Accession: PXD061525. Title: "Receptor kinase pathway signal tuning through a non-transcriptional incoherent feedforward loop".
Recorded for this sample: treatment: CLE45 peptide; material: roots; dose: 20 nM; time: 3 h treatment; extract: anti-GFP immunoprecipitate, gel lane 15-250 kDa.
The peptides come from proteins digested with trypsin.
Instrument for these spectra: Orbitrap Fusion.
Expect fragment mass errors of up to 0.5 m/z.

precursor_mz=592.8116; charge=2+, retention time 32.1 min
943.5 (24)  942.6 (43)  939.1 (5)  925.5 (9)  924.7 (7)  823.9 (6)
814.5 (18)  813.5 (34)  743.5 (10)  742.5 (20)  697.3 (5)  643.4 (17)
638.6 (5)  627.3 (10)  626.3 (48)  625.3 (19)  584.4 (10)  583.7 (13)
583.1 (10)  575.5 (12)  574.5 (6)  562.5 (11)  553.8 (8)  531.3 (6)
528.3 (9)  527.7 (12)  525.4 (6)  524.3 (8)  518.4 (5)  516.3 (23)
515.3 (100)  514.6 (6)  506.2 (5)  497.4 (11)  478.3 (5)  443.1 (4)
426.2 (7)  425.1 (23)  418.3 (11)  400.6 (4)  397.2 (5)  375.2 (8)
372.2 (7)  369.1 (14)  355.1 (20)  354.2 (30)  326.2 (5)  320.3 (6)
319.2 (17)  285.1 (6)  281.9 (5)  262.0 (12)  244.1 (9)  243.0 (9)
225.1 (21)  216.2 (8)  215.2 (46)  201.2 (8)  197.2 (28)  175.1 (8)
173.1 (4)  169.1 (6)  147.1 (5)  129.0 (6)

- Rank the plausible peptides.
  {"EIEAVQPVGDK": "99%"}

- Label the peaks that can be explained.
  129.0 (y1-H2O), 147.1 (y1), 215.2 (a2), 225.1 (b2-H2O), 244.1 (y2-H2O), 319.2 (y3), 354.2 (b3-H2O), 372.2 (b3), 418.3 (y4), 497.4 (y5-H2O), 515.3 (y5), 516.3 (y5 isotope), 524.3 (b5-H2O), 528.3 (y10 2+), 583.7 (p-H2O 2+), 626.3 (y6-NH3), 627.3 (y6-NH3 isotope), 643.4 (y6), 742.5 (y7), 743.5 (y7 isotope), 813.5 (y8), 814.5 (y8 isotope), 925.5 (y9-NH3), 942.6 (y9), 943.5 (y9 isotope)